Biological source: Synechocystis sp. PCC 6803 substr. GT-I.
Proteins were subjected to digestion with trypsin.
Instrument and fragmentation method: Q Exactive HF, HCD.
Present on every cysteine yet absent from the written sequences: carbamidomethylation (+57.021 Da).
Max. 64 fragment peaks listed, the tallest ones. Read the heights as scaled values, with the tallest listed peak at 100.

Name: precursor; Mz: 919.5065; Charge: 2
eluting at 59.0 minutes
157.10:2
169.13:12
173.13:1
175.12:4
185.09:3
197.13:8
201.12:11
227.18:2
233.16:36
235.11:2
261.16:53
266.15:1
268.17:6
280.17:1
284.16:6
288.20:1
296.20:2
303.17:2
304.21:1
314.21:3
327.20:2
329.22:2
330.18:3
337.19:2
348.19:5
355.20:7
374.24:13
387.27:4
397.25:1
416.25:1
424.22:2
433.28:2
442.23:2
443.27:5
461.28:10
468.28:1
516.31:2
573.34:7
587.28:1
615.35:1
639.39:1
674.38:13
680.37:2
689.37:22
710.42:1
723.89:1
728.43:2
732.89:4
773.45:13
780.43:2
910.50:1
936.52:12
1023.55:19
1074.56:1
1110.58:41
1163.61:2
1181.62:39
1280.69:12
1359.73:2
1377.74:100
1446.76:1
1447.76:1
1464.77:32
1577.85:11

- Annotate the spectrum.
  157.10 [internal SP-CO], 169.13 [internal PV-CO], 173.13 [internal LS-CO], 175.12 [y1], 185.09 [internal SP], 197.13 [internal PV], 201.12 [internal LS], 227.18 [internal LL], 233.16 [a2], 261.16 [b2], 266.15 [internal SPV-H2O], 268.17 [internal PVA], 284.16 [internal SPV], 288.20 [y2], 296.20 [internal LLS-H2O], 314.21 [internal LLS], 355.20 [internal SPVA], 374.24 [b3], 387.27 [y3], 397.25 [internal LSPV], 433.28 [a4], 442.23 [internal PVASS], 443.27 [b4-H2O], 461.28 [b4], 516.31 [y4], 573.34 [y5], 639.39 [b6-H2O], 674.38 [y6], 680.37 [y13-H2O++], 689.37 [y13++], 710.42 [b7-H2O], 723.89 [y14-H2O++], 728.43 [b7], 732.89 [y14++], 773.45 [y7], 780.43 [y15-H2O++], 910.50 [p-H2O++], 936.52 [y8], 1023.55 [y9], 1110.58 [y10], 1163.61 [y11-H2O], 1181.62 [y11], 1280.69 [y12], 1359.73 [y13-H2O], 1377.74 [y13], 1446.76 [y14-H2O], 1447.76 [y14-H2O 13C], 1464.77 [y14], 1577.85 [y15]

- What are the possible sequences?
  FLLSPVASSYVTGEVLR - confident

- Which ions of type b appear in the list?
  b2, b3, b4 and b7.